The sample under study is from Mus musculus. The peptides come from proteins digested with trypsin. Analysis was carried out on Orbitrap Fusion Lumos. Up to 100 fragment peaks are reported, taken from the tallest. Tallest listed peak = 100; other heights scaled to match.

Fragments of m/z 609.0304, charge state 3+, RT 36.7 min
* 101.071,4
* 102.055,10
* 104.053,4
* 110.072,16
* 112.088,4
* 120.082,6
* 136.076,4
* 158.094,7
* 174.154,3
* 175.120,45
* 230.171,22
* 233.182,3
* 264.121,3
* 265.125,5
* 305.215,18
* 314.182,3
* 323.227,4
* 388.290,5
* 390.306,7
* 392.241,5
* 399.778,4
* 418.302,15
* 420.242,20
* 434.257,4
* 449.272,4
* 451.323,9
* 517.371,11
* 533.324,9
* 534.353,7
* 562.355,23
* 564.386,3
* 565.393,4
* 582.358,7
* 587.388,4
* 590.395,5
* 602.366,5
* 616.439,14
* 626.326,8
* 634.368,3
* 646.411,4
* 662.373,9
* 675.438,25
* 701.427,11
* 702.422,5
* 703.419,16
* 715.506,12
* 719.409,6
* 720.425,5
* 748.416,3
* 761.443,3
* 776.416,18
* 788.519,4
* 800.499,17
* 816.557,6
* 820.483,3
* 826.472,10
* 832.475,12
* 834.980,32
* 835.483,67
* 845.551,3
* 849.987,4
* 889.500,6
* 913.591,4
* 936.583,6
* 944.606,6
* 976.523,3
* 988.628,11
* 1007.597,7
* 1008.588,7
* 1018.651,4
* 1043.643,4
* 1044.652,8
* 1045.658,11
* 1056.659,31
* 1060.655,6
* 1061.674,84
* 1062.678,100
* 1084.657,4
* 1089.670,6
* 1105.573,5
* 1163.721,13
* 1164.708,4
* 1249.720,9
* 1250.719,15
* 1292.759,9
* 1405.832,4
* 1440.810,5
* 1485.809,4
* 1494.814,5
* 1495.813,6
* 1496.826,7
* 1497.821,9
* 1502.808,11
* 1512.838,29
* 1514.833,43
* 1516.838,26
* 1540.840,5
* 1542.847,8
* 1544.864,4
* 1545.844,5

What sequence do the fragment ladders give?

Precursor m/z 609.0304, charge 3+, neutral mass 1824.069 Da.

y ladder from the C-terminus, baseline water + proton = 19.018:
y1 175.120: +156.102 = R
y? 936.583: +761.463 = residues left unassigned
y? 1163.721: +227.138 = possibly A + R, or L/I + N, or Q + V
y? 1292.759: +129.038 = E
y? 1405.832: +113.073 = L/I
The gap from the last y ion to the whole peptide (MH+) is 419.24, which corresponds to D with the terminal +304.21

b ladder from the N-terminus, baseline proton = 1.007:
b1 420.242: +419.235 = D with the terminal +304.21
b2 533.324: +113.082 = L/I
b3 662.373: +129.049 = E
b? 776.416: +114.043 = possibly N, or G + G
b? 889.500: +113.084 = L/I
b? 976.523: +87.023 = S
b? 1105.573: +129.050 = E
The gap from the last b ion to the whole peptide (MH+, less water) is 701.49, which corresponds to residues left unassigned

From b 1105.573, y 175.120 and the neutral mass: 545.39 = possibly K(+304.21) + L/I

Reading, N- to C-terminus: (tmtpro)-DLE<gap 114.043>LSE<gap 545.39>R (unresolved stretches are given as masses). I and L are not distinguished.

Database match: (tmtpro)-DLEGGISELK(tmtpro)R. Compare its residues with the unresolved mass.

Gap 114.043 -> GG (114.043)
Gap 545.39 -> LK(tmtpro) (545.386)
Peptide mass: 1824.060 Da (calculated).

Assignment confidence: very strong
Explained peaks: 175.120 [y1] | 936.583 [y5] | 1163.721 [y8] | 582.358 [y8(2+)] | 1292.759 [y9] | 1405.832 [y10] | 703.419 [y10(2+)] | 420.242 [b1] | 533.324 [b2] | 662.373 [b3] | 776.416 [b5] | 889.500 [b6] | 976.523 [b7] | 1105.573 [b8] | 158.094 [y1-NH3] | 590.395 [y2-NH3] | 1089.670 [y7-NH3] | 392.241 [a1] | 634.368 [a3] | 748.416 [a5] | 102.055 [imm(E)] | 112.088 [imm(R-NH3)] | 305.215 [cleaved tag]